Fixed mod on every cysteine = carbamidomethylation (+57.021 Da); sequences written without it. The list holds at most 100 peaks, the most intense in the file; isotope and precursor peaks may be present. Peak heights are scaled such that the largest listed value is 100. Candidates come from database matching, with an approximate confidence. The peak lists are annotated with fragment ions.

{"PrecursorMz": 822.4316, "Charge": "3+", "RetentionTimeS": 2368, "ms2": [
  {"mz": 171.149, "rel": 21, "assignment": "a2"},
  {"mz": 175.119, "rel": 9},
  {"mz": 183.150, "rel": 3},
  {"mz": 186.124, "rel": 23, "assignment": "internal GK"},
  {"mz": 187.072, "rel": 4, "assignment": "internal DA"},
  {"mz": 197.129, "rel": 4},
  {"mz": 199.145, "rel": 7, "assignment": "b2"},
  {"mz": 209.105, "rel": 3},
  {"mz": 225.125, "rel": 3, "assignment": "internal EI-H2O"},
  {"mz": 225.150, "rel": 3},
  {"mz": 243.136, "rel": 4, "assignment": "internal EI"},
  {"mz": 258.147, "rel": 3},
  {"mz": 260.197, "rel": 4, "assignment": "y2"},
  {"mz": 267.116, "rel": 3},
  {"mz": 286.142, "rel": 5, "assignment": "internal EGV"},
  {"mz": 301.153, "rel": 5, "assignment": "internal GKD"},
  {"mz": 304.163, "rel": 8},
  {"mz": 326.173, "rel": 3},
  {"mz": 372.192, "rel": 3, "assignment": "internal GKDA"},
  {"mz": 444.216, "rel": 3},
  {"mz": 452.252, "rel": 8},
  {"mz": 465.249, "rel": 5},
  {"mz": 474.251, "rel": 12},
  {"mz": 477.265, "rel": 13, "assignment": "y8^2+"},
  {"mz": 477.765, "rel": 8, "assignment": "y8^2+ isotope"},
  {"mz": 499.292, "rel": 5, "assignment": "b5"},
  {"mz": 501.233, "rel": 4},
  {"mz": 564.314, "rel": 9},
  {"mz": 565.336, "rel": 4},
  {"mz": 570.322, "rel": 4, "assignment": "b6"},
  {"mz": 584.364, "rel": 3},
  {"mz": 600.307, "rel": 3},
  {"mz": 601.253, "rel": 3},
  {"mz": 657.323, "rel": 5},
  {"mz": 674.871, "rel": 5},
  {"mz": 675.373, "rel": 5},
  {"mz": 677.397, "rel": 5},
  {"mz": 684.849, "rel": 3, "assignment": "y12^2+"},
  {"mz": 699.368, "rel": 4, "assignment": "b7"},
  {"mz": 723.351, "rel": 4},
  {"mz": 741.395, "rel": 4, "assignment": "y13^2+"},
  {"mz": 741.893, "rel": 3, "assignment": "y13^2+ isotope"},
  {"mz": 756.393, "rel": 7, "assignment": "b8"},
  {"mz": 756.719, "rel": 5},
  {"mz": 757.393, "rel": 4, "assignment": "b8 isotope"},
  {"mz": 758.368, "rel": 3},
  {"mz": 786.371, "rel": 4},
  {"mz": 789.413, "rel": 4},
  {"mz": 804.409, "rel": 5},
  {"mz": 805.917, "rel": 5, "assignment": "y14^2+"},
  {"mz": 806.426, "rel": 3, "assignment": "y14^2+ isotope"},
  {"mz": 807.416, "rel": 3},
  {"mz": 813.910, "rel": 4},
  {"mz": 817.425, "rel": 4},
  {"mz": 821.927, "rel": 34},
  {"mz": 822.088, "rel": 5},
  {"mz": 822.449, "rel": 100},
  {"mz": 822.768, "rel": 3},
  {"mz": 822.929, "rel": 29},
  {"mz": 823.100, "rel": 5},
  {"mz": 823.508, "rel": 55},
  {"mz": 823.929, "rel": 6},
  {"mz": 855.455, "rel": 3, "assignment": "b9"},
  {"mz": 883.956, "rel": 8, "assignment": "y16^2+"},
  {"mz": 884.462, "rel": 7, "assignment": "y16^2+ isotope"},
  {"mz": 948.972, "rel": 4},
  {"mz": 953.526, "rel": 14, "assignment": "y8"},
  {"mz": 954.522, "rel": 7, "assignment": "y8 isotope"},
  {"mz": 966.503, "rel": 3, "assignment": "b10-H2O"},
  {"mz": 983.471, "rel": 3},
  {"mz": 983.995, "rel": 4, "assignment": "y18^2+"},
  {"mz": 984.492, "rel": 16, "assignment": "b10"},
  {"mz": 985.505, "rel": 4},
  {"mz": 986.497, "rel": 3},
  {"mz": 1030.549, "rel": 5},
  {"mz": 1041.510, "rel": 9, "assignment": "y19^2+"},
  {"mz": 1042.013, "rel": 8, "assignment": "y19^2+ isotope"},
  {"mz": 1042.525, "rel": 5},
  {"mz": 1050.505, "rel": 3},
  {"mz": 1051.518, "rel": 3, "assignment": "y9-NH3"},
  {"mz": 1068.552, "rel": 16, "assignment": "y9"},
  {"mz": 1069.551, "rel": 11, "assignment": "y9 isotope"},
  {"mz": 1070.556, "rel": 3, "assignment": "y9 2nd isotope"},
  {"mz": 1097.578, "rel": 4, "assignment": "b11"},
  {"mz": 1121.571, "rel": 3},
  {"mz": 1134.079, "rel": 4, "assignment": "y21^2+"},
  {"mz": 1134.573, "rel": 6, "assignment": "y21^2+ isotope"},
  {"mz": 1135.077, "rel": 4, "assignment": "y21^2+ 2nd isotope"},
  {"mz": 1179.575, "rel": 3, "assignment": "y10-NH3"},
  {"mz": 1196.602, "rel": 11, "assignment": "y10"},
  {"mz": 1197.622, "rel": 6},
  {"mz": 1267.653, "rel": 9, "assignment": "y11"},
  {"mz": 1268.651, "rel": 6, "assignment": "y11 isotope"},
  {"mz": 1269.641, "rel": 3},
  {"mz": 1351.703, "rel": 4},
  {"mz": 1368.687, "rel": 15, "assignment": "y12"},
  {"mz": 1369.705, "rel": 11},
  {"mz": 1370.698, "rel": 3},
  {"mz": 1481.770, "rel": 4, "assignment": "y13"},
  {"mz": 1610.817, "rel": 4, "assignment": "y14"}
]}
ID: VVGKDAEGVEITAQN[+0.9840]GRYGPYLK
Match probability: 0.99
Mass error: +5.3 ppm | Cleavages seen: 14 of 22 | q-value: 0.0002 | Neutral mass: 2464.273 Da | Order not fixed by the main ion series: G3-K4, G16-Y21, L22-K23

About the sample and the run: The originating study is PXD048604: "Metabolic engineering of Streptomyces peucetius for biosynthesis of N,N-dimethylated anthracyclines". Species sampled: Streptomyces peucetius subsp. caesius. Digestion: trypsin. Run on Q Exactive HF, fragmented with HCD.